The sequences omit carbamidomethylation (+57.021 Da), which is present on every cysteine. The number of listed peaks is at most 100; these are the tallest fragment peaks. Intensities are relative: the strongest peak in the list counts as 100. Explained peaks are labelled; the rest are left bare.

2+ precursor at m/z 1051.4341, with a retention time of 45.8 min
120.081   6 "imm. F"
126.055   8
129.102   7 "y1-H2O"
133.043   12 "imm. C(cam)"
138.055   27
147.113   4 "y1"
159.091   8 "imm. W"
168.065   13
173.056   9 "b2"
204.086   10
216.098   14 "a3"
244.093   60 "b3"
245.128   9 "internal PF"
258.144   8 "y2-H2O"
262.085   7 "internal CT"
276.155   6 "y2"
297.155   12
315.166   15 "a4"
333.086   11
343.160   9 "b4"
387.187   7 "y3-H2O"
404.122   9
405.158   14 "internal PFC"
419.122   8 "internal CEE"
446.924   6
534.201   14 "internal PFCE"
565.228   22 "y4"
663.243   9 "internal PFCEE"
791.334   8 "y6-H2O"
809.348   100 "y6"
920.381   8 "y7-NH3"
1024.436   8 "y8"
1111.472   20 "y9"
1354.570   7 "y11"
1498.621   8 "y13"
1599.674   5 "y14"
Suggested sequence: GDAVCTGSGWSSQPFCEEK - firm, 99%
Mods: only the fixed ones; Molecular formula: C87H128N24O33S2; Calculated mass: 2100.8517 Da; Intensity explained: 81%; Backbone bonds with an ion: 12 of 18; Taxon: Mus musculus; Neutral mass: 2100.854 Da; Order taken from the database: G1-D2, G7-S8, G9-W10, S12-Q13, P14-F15, C16-E17

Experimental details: In terms of species, the sample is from Mus musculus. The study used heparin affinity proteomics to identify heparin-binding proteins in pancreas and plasma of normal mice and mice with caerulein-induced acute pancreatitis. This dataset covers the heparin-bound fraction of plasma from normal mice and mice with acute pancreatitis. Sample conditions: strain: CD1; material: plasma; extract: heparin-bound fraction; health: normal pancreas. Cleavage enzyme: trypsin. Acquired on Q Exactive.